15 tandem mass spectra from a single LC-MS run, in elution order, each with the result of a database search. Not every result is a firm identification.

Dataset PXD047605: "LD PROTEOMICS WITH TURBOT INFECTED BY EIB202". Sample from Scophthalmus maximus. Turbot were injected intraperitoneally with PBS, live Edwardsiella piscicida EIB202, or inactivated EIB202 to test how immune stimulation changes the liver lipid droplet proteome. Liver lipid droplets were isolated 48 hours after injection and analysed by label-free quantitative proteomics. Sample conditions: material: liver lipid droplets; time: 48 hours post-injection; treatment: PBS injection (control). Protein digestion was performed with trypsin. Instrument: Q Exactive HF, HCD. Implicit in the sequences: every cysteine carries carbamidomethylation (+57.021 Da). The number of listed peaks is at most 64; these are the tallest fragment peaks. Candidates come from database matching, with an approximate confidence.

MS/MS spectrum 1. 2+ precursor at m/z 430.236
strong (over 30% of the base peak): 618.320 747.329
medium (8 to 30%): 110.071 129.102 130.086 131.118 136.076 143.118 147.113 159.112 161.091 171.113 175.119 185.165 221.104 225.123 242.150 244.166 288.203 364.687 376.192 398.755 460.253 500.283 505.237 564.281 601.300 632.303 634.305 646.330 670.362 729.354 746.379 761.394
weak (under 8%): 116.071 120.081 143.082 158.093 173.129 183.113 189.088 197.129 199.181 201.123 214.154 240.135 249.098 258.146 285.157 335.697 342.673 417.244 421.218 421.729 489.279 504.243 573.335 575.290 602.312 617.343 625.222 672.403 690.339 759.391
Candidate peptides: not identified

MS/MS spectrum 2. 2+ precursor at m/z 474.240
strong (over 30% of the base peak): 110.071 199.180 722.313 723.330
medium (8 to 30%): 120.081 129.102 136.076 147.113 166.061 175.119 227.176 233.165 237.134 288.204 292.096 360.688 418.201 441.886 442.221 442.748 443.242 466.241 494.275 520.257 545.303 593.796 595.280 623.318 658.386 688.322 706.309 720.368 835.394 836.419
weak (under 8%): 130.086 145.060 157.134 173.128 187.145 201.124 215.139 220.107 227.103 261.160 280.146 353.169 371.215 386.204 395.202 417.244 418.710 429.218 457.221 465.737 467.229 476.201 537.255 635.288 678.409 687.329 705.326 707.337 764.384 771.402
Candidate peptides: unknown

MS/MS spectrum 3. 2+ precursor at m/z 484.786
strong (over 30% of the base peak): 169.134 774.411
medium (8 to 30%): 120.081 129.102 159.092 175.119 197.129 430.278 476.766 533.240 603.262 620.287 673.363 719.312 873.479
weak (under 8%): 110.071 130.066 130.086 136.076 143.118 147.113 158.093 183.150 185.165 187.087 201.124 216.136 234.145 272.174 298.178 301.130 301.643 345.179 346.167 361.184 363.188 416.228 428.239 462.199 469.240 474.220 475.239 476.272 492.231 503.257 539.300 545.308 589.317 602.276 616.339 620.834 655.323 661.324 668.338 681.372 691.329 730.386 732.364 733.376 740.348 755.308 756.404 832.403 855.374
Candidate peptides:
- RLGPDAALR [0.55]
- something unlisted [0.45]
Matched peaks: [(175.119, "y1"), (430.278, "y4"), (545.308, "y5"), (539.300, "b5"), (681.372, "b7"), (158.093, "y1-NH3"), (476.272, "prec-NH3^2")]
Likely also present: KGM[Oxidation]EAWIQEESK, charge 3, m/z 484.57; its peaks: y1 147.113, y2 234.145, y3 363.188, y4 492.231, b5 533.240, y6 733.376, b7 832.403

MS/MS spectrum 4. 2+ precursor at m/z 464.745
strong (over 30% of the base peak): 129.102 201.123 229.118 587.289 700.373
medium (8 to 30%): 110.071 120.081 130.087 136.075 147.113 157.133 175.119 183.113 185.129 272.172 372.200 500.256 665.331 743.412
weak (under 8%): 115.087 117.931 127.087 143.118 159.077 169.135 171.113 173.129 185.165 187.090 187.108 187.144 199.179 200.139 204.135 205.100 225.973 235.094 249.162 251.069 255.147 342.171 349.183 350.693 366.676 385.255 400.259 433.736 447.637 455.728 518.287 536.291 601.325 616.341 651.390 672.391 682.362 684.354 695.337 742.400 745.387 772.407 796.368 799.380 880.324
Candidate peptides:
- DLLSNNPR [0.80]
- something unlisted [0.20]
Matched peaks: [(175.119, "y1"), (272.172, "y2"), (500.256, "y4"), (587.289, "y5"), (700.373, "y6"), (350.693, "y6^2"), (229.118, "b2"), (255.147, "y2-NH3"), (682.362, "y6-H2O"), (201.123, "a2")]

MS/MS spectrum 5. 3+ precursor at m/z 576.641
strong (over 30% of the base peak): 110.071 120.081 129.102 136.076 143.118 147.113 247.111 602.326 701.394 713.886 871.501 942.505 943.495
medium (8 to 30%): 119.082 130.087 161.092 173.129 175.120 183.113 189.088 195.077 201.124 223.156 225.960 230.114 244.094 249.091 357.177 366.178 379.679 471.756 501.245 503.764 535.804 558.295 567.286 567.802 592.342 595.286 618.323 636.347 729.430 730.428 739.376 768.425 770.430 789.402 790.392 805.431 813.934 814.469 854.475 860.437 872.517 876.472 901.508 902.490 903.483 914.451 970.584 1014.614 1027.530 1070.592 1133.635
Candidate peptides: unidentified

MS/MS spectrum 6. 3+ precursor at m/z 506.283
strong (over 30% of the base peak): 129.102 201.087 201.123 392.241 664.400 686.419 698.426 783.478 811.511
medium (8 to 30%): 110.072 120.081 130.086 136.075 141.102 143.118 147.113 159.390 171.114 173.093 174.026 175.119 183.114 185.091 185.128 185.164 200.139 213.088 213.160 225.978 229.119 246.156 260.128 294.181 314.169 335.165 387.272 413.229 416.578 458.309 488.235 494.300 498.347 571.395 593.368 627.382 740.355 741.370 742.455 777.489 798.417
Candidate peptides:
- APQKDEALAVSLFK [0.98]
PTMs: none | Monoisotopic mass: 1515.8297 Da | Share of listed intensity explained: 24%
Matched peaks: [(147.113, "y1"), (294.181, "y2"), (494.300, "y4"), (593.368, "y5"), (664.400, "y6"), (777.489, "y7"), (335.165, "b6^2"), (740.355, "b7"), (129.102, "y1-H2O"), (130.086, "y1-NH3"), (141.102, "a2"), (120.081, "imm(F)")]

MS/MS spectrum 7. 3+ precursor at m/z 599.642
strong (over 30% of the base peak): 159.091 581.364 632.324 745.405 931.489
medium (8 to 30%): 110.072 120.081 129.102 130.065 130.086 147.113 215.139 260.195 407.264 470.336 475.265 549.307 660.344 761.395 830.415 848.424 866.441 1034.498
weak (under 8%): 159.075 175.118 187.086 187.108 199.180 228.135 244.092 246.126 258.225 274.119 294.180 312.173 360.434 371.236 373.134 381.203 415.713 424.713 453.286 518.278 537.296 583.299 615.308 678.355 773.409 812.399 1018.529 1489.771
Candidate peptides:
- ELLHGQTSWLNEELK [0.99]
PTMs: none | Monoisotopic mass: 1795.9105 Da | Share of listed intensity explained: 62%
Matched peaks: [(147.113, "y1"), (260.195, "y2"), (518.278, "y4"), (632.324, "y5"), (745.405, "y6"), (931.489, "y7"), (1018.529, "y8"), (678.355, "b6"), (866.441, "b8"), (583.299, "b10^2"), (129.102, "y1-H2O"), (130.086, "y1-NH3"), (615.308, "y5-NH3"), (475.265, "b4-H2O"), (660.344, "b6-H2O"), (761.395, "b7-H2O"), (381.203, "b7-H2O^2"), (848.424, "b8-H2O"), (424.713, "b8-H2O^2"), (1034.498, "b9-H2O"), (215.139, "a2"), (228.135, "int(LN)"), (244.092, "int(NE)"), (246.126, "int(SW-CO)"), (274.119, "int(SW)"), (373.134, "int(NEE)"), (110.072, "imm(H)"), (159.091, "imm(W)")]

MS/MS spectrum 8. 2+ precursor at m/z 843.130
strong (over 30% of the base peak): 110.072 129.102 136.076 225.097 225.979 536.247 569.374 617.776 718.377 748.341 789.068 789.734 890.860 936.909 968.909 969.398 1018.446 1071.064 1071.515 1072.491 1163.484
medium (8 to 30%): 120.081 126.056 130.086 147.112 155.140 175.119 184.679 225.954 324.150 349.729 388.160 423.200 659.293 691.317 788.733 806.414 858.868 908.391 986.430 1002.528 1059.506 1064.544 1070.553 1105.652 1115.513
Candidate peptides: unassigned

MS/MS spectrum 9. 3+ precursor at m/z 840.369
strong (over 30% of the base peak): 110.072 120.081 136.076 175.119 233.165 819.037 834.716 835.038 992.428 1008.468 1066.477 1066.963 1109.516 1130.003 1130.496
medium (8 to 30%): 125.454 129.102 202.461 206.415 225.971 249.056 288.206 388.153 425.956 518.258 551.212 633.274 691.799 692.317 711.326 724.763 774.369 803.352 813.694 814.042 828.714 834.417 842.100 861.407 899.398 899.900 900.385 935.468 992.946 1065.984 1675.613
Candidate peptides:
- [Gln->pyro-Glu]-QFEYLNHM[Oxidation]NPHTFEVDDLDR [0.90]
PTMs: cyclisation to pyroglutamate on the N-terminus and oxidation on M8 | Monoisotopic mass: 2518.0859 Da | Share of listed intensity explained: 42%
Matched peaks: [(175.119, "y1"), (518.258, "y4"), (633.274, "y5"), (861.407, "y7"), (1008.468, "y8"), (1109.516, "y9"), (1066.477, "y17^2"), (711.326, "y17^3"), (388.153, "b3"), (551.212, "b4"), (992.428, "b16-H2O^2"), (819.037, "prec-CH4SO^3"), (110.072, "imm(H)"), (120.081, "imm(F)"), (136.076, "imm(Y)")]

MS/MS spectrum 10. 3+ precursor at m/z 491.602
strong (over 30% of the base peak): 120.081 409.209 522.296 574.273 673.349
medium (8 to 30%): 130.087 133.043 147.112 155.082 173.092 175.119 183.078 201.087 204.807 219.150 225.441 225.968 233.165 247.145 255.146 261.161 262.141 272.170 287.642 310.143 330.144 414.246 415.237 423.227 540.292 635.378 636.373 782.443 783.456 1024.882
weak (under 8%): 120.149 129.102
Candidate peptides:
- VFLPETIVCAAPR [0.95]
PTMs: only the fixed ones | Monoisotopic mass: 1471.7857 Da | Share of listed intensity explained: 49%
Matched peaks: [(175.119, "y1"), (272.170, "y2"), (414.246, "y4"), (574.273, "y5"), (287.642, "y5^2"), (673.349, "y6"), (247.145, "b2"), (255.146, "y2-NH3"), (782.443, "b7-H2O"), (219.150, "a2"), (233.165, "int(FL-CO)"), (261.161, "int(FL)"), (120.081, "imm(F)"), (133.043, "imm(C(cam))")]

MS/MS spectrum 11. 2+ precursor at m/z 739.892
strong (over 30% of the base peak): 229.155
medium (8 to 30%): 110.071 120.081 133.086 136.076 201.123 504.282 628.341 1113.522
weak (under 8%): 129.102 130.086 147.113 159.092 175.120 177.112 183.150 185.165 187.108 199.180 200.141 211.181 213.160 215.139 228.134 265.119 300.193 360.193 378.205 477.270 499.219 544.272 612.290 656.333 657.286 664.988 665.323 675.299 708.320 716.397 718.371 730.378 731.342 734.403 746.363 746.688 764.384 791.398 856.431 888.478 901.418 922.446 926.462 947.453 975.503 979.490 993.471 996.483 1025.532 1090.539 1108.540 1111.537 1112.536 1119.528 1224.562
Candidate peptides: no confident match

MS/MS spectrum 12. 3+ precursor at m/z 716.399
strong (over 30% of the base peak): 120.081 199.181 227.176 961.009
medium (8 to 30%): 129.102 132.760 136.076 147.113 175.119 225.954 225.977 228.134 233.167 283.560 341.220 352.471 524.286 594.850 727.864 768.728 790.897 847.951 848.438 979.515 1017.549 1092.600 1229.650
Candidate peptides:
- ILGGLLSTYHLTGDALFLDK [0.90]
PTMs: none | Monoisotopic mass: 2146.1674 Da | Share of listed intensity explained: 69%
Matched peaks: [(147.113, "y1"), (979.515, "y9"), (1092.600, "y10"), (1229.650, "y11"), (790.897, "y14^2"), (961.009, "y18^2"), (1017.549, "y19^2"), (227.176, "b2"), (341.220, "b4"), (129.102, "y1-H2O"), (199.181, "a2"), (228.134, "int(LGG)"), (120.081, "imm(F)"), (136.076, "imm(Y)")]

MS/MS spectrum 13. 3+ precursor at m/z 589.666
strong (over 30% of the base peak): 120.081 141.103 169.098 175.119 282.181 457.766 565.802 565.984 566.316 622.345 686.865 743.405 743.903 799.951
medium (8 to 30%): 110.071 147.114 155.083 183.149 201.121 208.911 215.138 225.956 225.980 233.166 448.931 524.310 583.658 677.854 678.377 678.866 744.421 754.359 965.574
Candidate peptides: unassigned

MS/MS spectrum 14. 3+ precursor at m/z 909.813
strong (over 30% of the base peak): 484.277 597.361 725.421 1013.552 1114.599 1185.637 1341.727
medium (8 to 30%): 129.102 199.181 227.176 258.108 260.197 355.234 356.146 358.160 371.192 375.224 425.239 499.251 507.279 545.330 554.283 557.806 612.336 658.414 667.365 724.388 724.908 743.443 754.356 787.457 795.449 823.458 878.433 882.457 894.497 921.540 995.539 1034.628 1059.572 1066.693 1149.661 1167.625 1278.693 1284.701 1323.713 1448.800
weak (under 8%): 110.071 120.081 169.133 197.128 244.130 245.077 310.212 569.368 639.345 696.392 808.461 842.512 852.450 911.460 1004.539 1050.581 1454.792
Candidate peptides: not identified

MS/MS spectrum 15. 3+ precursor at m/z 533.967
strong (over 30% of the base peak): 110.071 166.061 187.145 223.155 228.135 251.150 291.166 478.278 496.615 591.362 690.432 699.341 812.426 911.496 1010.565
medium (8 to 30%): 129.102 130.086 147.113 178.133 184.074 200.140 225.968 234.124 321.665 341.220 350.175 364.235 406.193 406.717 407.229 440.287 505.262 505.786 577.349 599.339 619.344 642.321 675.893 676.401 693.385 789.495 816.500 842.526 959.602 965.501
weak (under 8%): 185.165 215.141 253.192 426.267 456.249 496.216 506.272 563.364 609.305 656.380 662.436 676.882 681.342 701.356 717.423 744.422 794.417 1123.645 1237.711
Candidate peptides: no peptide assigned